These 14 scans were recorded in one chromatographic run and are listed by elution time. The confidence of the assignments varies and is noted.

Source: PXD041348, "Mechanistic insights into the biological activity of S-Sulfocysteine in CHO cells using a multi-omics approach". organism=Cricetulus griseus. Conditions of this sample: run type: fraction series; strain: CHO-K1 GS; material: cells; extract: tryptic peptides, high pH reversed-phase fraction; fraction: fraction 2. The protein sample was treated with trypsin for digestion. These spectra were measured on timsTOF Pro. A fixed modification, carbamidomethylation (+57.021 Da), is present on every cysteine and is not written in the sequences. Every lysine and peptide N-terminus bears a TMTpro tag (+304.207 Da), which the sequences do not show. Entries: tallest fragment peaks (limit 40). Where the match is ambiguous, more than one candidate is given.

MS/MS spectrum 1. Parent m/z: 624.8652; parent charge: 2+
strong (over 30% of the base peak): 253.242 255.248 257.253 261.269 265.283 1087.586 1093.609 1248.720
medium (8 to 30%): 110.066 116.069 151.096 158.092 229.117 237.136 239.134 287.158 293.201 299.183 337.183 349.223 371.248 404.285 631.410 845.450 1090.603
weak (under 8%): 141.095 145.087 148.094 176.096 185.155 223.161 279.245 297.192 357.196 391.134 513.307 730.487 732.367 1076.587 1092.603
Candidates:
1) VINVETNR	0.90
Annotated peaks: 158.092 [y1-NH3]; 404.285 [b1]; 631.410 [b3]; 730.487 [b4]; 732.367 [y6]; 845.450 [y7]

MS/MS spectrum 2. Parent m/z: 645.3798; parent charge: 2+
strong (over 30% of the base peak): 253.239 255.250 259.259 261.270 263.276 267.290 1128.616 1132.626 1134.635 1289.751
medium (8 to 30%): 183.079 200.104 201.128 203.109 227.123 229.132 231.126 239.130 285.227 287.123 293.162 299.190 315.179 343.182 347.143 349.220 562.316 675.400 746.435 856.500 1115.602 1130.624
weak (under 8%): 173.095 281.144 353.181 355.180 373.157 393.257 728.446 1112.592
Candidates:
1) EQLAQAVAR	0.90
Annotated peaks: 229.132 [y2-NH3]; 562.316 [b2]; 675.400 [b3]; 728.446 [y7]; 746.435 [b4]; 856.500 [y8]; 1289.751 [precursor]

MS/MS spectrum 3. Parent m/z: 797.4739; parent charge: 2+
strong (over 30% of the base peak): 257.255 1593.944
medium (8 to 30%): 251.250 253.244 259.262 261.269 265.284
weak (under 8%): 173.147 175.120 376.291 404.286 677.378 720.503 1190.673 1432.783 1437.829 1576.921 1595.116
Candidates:
1) VPEEDLKR	0.90
Annotated peaks: 175.120 [y1]; 376.291 [a1]; 404.286 [b1]; 720.503 [y3]; 1190.673 [y7]; 1593.944 [precursor]

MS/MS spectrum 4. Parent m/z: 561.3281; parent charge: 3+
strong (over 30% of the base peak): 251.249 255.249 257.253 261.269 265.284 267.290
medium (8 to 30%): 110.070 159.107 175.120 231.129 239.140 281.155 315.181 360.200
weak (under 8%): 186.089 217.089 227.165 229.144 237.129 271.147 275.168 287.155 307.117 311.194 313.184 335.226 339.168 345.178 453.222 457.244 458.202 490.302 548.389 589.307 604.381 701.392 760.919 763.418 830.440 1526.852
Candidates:
1) KDEILDGQR	0.90
Annotated peaks: 175.120 [y1]; 360.200 [y3]; 458.202 [y4-NH3]; 604.381 [b5^2]; 701.392 [y6]; 830.440 [y7]

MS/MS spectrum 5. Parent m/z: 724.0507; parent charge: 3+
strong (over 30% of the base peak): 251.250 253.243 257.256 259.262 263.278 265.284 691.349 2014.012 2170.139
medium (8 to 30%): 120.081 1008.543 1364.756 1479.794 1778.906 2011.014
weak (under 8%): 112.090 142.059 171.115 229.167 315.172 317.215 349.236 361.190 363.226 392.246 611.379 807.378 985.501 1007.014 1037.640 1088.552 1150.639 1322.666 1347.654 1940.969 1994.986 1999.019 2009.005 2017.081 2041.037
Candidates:
1) SPKDNVDDPTGNFR	0.60
Annotated peaks: 120.081 [F immonium]; 392.246 [b1]; 691.349 [y6]; 1364.756 [b7]; 1479.794 [b8]; 1778.906 [y13]; 2170.139 [precursor]

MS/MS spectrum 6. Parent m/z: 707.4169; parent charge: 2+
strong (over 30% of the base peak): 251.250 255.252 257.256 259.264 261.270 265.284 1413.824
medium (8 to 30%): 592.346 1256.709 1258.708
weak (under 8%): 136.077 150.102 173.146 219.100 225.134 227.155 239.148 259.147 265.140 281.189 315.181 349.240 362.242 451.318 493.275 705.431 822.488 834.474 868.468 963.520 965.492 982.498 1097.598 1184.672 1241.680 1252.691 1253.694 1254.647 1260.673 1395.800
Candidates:
1) GMVIEEK	0.90
Annotated peaks: 362.242 [b1]; 451.318 [y1]; 493.275 [b2]; 592.346 [b3]; 705.431 [b4]; 822.488 [y4]; 834.474 [b5]; 963.520 [b6]; 1413.824 [precursor]

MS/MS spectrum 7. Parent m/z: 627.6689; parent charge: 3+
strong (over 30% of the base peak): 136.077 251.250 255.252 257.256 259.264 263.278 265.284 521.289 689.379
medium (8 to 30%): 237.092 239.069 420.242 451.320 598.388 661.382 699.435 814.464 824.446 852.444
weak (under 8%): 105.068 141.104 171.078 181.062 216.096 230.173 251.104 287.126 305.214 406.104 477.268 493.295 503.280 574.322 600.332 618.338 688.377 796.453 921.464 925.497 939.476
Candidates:
1) DTPAYSQDTFK	0.99
Annotated peaks: 136.077 [Y immonium]; 216.096 [internal SQ]; 251.104 [internal YS]; 305.214 [intact tag]; 420.242 [b1]; 451.320 [y1]; 493.295 [a2]; 503.280 [b2-H2O]; 521.289 [b2]; 598.388 [y2]; 600.332 [b3-H2O]; 618.338 [b3]; 661.382 [a4]; 689.379 [b4]; 699.435 [y3]; 796.453 [y4-H2O]; 814.464 [y4]; 824.446 [a5]; 852.444 [b5]; 921.464 [b6-H2O]; 925.497 [y5-NH3]; 939.476 [b6]

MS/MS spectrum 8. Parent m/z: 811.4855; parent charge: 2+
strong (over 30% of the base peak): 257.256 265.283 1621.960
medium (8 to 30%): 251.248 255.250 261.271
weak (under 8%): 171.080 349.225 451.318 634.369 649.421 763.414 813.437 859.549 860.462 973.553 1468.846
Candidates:
1) LTDEPLPTK	0.90
Annotated peaks: 451.318 [y1]; 634.369 [b3]; 649.421 [y3]; 763.414 [b4]; 859.549 [y5]; 860.462 [b5]; 973.553 [b6]; 1621.960 [precursor]

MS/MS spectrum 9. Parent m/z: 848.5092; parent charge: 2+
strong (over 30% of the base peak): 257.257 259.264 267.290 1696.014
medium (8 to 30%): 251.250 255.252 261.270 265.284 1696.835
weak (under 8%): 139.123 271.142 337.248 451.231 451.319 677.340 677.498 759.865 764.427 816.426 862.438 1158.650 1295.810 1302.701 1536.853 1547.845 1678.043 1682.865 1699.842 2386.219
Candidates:
1) EQDQTLLLK	0.90
Annotated peaks: 451.319 [y1]; 677.340 [b3]; 677.498 [y3]; 1696.014 [precursor]

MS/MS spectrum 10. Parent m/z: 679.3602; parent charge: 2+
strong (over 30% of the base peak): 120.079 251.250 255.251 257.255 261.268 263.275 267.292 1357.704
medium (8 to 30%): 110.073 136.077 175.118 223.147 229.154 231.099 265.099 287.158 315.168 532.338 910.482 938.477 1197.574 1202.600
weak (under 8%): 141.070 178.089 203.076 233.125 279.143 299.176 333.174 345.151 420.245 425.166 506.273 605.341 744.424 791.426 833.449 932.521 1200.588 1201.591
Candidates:
1) DFITEICR	0.90
Annotated peaks: 120.079 [F immonium]; 175.118 [y1]; 420.245 [b1]; 910.482 [b5]; 938.477 [y7]; 1357.704 [precursor]
Further peaks fit a co-eluting peptide: INPDGSQSVVEVPYAR [z=3] - 506.273 [y4]; 532.338 [b2]; 605.341 [y5]; 744.424 [b4]; 833.449 [y7]; 932.521 [y8]

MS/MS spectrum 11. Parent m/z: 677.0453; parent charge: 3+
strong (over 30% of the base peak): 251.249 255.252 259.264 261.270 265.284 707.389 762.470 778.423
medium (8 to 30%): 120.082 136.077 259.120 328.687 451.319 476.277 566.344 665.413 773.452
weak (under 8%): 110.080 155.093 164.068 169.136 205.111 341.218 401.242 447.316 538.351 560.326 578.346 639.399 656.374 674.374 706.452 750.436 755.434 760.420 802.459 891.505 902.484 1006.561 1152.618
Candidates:
1) VSSEAINFDPVDK	0.99
Annotated peaks: 120.082 [F immonium]; 451.319 [y1]; 566.344 [y2]; 578.346 [b3]; 665.413 [y3]; 707.389 [b4]; 760.420 [b5-H2O]; 762.470 [y4]; 778.423 [b5]; 891.505 [b6]; 1006.561 [y6-H2O]; 1152.618 [b8]
Further peaks fit a co-eluting peptide: GNPTVEVDLYTSK [z=3] - 476.277 [b2]; 538.351 [y2]; 639.399 [y3]; 674.374 [b4]; 802.459 [y4]; 902.484 [b6]

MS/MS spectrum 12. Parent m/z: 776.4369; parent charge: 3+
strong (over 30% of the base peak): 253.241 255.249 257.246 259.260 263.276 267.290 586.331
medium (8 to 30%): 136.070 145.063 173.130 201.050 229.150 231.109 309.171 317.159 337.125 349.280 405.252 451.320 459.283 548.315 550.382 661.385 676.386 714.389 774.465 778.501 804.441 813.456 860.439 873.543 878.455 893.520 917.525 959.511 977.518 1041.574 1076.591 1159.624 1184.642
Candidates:
1) QNTETVVTGSLDDLVK	0.90
Annotated peaks: 451.320 [y1]; 550.382 [y2]; 778.501 [y4]; 860.439 [b5-H2O]; 878.455 [b5]; 893.520 [y5]; 959.511 [b6-H2O]; 977.518 [b6]; 1076.591 [b7]; 1159.624 [b8-H2O]

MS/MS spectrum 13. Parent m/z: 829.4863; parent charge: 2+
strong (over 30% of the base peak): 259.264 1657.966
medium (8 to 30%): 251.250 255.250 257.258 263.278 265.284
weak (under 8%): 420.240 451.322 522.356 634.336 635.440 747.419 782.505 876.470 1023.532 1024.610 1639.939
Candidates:
1) DVDLEFLAK	0.90
Annotated peaks: 420.240 [b1]; 451.322 [y1]; 522.356 [y2]; 634.336 [b3]; 635.440 [y3]; 747.419 [b4]; 782.505 [y4]; 876.470 [b5]; 1023.532 [b6]; 1657.966 [precursor]

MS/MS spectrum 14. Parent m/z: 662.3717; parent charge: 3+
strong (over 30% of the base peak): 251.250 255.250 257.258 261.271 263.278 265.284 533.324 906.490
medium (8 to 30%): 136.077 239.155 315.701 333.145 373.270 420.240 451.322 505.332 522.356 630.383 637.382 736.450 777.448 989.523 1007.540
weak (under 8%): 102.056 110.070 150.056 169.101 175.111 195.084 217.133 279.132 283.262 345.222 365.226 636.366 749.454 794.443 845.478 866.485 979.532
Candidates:
1) DLPFETLEVDAK	0.99
Annotated peaks: 102.056 [E immonium]; 420.240 [b1]; 451.322 [y1]; 505.332 [a2]; 522.356 [y2]; 533.324 [b2]; 630.383 [b3]; 637.382 [y3]; 736.450 [y4]; 749.454 [a4]; 777.448 [b4]; 906.490 [b5]; 989.523 [b6-H2O]; 1007.540 [b6]